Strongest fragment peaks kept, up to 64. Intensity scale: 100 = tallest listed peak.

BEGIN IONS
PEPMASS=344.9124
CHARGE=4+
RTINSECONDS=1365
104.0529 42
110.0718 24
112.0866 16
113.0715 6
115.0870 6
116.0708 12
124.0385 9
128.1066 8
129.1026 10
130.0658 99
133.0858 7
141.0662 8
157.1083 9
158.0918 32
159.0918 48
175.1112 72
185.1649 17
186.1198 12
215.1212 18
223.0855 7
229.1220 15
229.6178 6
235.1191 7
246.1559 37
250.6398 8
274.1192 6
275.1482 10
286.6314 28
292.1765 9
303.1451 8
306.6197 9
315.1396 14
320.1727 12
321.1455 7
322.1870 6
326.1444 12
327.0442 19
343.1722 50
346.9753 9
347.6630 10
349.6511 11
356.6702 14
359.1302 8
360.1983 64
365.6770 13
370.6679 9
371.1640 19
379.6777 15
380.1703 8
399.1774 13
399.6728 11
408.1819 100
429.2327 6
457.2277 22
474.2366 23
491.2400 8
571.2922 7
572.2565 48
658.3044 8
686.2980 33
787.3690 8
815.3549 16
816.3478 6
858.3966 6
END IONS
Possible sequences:
1) RYHDWGAMNAR (confidence 99%)
PTMs: none | Formula: C59H85N21O16S | Theoretical neutral mass: 1375.6204 Da | Error: +0.1 ppm | Intensity explained: 54% | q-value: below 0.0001
Identified fragments:
246.16  y2
360.20  y3
491.24  y4
320.17  b2
457.23  b3
229.12  b3(2+)
572.26  b4
286.63  b4(2+)
379.68  b5(2+)
815.35  b6
408.18  b6(2+)
157.11  y1-18
158.09  y1-17
343.17  y3-17
303.15  b2-17
370.67  b5-18(2+)
371.16  b5-17(2+)
399.18  b6-18(2+)
399.67  b6-17(2+)
292.18  a2
429.23  a3
104.05  immonium M
110.07  immonium H
112.09  immonium R-17
159.09  immonium W

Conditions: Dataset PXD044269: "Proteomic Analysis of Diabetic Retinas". The sample derives from Mus musculus. The study asks how diabetes changes the retinal proteome and O-glycoproteome in mice. Retinas from streptozotocin-induced diabetic and vehicle-treated control mice were taken 12 weeks after injection and analysed by global GeLC-MS/MS proteomics, with a separate O-glycan enriched workflow. Experimental condition: strain: C57BL/6J; material: retina; extract: global proteome (no glycan enrichment). The protein sample was treated with trypsin for digestion. Data acquired on LTQ Orbitrap Velos.